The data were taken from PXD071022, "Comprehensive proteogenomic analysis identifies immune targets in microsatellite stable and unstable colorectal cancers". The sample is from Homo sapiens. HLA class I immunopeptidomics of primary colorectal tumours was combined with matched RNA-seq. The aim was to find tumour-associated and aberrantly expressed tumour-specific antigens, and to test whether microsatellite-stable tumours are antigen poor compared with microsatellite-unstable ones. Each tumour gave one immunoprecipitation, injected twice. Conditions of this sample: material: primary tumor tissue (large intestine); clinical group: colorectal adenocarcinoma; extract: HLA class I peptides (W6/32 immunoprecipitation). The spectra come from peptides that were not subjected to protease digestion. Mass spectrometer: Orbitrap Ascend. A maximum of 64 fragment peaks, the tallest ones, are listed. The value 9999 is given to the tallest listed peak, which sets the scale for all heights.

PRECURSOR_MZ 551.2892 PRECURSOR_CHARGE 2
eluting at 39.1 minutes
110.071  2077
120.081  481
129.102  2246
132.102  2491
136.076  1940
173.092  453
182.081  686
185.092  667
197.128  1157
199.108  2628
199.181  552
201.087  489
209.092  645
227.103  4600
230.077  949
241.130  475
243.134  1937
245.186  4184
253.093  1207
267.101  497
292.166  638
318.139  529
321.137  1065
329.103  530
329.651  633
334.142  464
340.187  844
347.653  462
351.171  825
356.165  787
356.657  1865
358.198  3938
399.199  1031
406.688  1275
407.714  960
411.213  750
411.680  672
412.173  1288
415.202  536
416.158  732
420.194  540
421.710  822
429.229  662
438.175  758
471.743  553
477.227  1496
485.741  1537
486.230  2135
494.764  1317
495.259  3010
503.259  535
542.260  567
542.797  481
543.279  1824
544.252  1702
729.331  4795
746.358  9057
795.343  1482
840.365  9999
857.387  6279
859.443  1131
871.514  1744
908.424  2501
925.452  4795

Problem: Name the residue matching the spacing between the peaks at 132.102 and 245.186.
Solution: The separation is 113.084, consistent with leucine or isoleucine (L/I) at residue mass 113.084.

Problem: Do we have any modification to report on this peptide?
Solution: Modifications to report: none.

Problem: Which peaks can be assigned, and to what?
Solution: 110.071 -> H immonium; 132.102 -> y1; 136.076 -> Y immonium; 245.186 -> y2; 292.166 -> b2; 321.137 -> b5-NH3^2+; 329.651 -> b5^2+; 356.165 -> b6-H2O^2+; 356.657 -> b6-NH3^2+; 411.213 -> b3-H2O; 416.158 -> YHD internal; 420.194 -> b7-H2O^2+; 429.229 -> b3; 438.175 -> HDNA internal; 477.227 -> b8-NH3^2+; 485.741 -> b8^2+; 544.252 -> b4; 729.331 -> b6; 840.365 -> b7-NH3; 857.387 -> b7

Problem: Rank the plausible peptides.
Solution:
1. KYHDNAQLI (confidence 0.99)

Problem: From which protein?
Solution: Disintegrin and metalloproteinase domain-containing protein 19 (ADAM19, Q9H013), residues 293 to 301.

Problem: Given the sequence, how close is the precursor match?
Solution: The calculated m/z is 551.2880, so the error is +2.2 ppm.